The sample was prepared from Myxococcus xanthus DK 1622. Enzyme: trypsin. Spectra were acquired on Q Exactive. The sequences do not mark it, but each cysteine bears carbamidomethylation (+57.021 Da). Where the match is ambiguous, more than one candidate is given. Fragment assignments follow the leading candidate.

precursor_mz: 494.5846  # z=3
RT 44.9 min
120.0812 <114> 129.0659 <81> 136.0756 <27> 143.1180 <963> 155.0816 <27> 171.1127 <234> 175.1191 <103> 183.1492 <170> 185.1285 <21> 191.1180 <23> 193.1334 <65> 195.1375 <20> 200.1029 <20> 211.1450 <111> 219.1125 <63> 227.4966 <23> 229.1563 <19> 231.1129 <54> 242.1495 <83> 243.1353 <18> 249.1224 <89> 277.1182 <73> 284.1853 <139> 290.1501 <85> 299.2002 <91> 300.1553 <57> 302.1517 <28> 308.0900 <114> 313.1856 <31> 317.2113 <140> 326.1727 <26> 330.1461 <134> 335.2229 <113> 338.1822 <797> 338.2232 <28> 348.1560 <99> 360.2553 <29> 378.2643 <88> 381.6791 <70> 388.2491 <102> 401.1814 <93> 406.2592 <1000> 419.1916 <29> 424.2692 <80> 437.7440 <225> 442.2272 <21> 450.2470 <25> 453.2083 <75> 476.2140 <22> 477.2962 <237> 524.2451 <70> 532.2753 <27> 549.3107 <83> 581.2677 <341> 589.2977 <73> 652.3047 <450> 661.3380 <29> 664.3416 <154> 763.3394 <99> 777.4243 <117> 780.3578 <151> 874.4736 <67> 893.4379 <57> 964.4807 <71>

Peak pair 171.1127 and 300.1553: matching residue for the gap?
Observed difference: 129.0426. Matching residue: glutamate (E). Residue mass: 129.0426.

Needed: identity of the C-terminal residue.
The residue is arginine (R).

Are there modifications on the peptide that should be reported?
None to report.

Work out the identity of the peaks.
- 175.1191: y1 +R
- 338.1822: y2 +Y
- 453.2083: y3 +D
- 524.2451: y4 +A
- 581.2677: y5 +G
- 652.3047: y6 +A
- 780.3578: y7 +Q
- 964.4807: y9 +AL
- 171.1127: b2 +GI
- 300.1553: b3 +E
- 589.2977: b6 +FAA
- 763.3394: y7-NH3
- 381.6791: y7-H2O++
- 143.1180: a2
- 129.0659: AG internal
- 185.1285: AL internal
- 191.1180: FA-CO internal
- 200.1029: QA internal
- 219.1125: FA internal
- 242.1495: LQ internal
- 243.1353: IE internal
- 249.1224: EF-CO internal
- 277.1182: EF internal
- 290.1501: FAA internal
- 313.1856: ALQ internal
- 330.1461: EFA-H2O internal
- 348.1560: EFA internal
- 419.1916: EFAA internal
- 120.0812: immonium F
- 136.0756: immonium Y

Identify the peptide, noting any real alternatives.
GIEFAALQAGADYR
Confidence: secure
Other contenders: none

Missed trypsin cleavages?
None.

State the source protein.
Outer membrane protein beta-barrel domain-containing protein (MXAN_7317, Q1CVZ3), residues 162 to 175.

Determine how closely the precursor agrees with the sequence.
Calculated m/z: 494.5843; error: +0.6 ppm.

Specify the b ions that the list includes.
b2, b3 and b6.